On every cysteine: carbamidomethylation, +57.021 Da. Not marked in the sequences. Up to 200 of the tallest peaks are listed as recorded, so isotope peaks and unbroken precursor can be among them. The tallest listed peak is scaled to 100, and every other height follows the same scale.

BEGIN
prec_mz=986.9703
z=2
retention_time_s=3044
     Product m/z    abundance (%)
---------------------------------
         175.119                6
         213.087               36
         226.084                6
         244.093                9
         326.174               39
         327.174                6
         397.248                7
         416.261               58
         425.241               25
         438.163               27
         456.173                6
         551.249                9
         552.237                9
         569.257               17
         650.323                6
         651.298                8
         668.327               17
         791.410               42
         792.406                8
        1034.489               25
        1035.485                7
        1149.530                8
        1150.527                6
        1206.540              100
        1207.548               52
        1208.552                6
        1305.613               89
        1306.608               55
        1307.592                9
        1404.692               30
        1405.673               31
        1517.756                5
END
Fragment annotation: 175.119 is y1; 416.261 is y4; 791.410 is y7; 1034.489 is y9; 1149.530 is y10; 1206.540 is y11; 1305.613 is y12; 1404.692 is y13; 1517.756 is y14; 244.093 is b2; 456.173 is b4; 569.257 is b5; 668.327 is b6; 226.084 is b2-H2O; 438.163 is b4-H2O; 551.249 is b5-H2O; 552.237 is b5-NH3; 650.323 is b6-H2O; 651.298 is b6-NH3; 213.087 is int. PD; 326.174 is int. PDL; 425.241 is int. PDLV; 327.174 is int. PDL M+1; 792.406 is y7 M+1; 1035.485 is y9 M+1; 1150.527 is y10 M+1; 1207.548 is y11 M+1; 1208.552 is y11 M+2; 1306.608 is y12 M+1
First choice: ENPDLVVGDNEPYDGALR - 99%
Theoretical neutral mass: 1971.9174 Da; Error: +4.4 ppm; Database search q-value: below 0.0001; Protein: N-formylglutamate amidohydrolase (BruAb1_1735, Q57BD1); Protein's organism: Brucella abortus

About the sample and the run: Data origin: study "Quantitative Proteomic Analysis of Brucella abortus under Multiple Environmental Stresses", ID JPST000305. The sample derives from Brucella abortus. Recorded for this sample: strain: 104-M; material: cells. Cleavage enzyme: trypsin. Data acquired on Q Exactive.